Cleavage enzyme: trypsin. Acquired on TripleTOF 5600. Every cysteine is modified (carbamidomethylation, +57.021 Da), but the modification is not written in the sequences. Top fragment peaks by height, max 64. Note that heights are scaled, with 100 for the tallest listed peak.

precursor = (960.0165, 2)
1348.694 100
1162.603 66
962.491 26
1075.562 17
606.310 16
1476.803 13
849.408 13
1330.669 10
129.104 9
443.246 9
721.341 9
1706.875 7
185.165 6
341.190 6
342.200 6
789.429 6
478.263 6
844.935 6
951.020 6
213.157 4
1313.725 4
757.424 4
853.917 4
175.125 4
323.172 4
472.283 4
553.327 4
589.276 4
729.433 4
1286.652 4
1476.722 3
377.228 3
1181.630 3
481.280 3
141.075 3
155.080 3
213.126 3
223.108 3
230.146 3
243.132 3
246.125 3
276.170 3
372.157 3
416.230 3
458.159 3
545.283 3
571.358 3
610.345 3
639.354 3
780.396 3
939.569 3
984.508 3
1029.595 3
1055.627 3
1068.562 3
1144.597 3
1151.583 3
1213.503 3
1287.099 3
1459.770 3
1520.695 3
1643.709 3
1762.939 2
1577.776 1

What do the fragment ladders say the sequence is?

The 2+ precursor at m/z 960.0165 corresponds to a neutral mass of 1918.018 Da.

In the y series, reading runs from the C-terminus and begins at water plus a proton (19.018):
y2 276.170: +257.152 = a mass that would fit E + K, or R + T
y4 478.263: +202.093 = a mass that would fit A + M, or T + T
y5 606.310: +128.047 = Q
y6 721.341: +115.031 = D
y7 849.408: +128.067 = Q
y8 962.491: +113.083 = L/I
y9 1075.562: +113.071 = L/I
y10 1162.603: +87.041 = S
y11 1348.694: +186.091 = W
y12 1476.803: +128.109 = K
y14 1706.875: +230.072 = a mass that would fit D + D, or E + T
Final y -> MH+: 212.15 = a mass that would fit L/I + V

b ladder as read from the N-terminus, with a proton (1.007) as the base:
b2 213.157: +212.150 = a mass that would fit L/I + V
b3 342.200: +129.043 = E
b4 443.246: +101.046 = T
b6 757.424: +314.178 = a mass that would fit K + W
b? 1313.725: +556.301 = residues left unassigned

These singly charged ions give only part of the sequence: [212.150]ETKWSLLQDQ[202.093][257.152]. Read L as L or I.

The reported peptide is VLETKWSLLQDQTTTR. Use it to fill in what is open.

VL accounts for the 212.150 gap (calc. 212.152).
TT accounts for the 202.093 gap (calc. 202.095).
TR accounts for the 257.152 gap (calc. 257.149).
The peptide's calculated mass is 1918.016 Da.

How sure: firm
Ions assigned:
185.17 → a(2)
213.16 → b(2)
243.13 → internal LE
276.17 → y(2)
342.20 → b(3)
416.23 → internal TKW
443.25 → b(4)
478.26 → y(4)
553.33 → b(5)-H2O
606.31 → y(5)
721.34 → y(6)
729.43 → a(6)
757.42 → b(6)
789.43 → y(13)(2+)
844.94 → y(14)-H2O(2+)
849.41 → y(7)
951.02 → prec-H2O(2+)
962.49 → y(8)
1075.56 → y(9)
1144.60 → y(10)-H2O
1162.60 → y(10)
1313.73 → b(11)
1330.67 → y(11)-H2O
1348.69 → y(11)
1459.77 → y(12)-NH3
1476.80 → y(12)
1706.88 → y(14)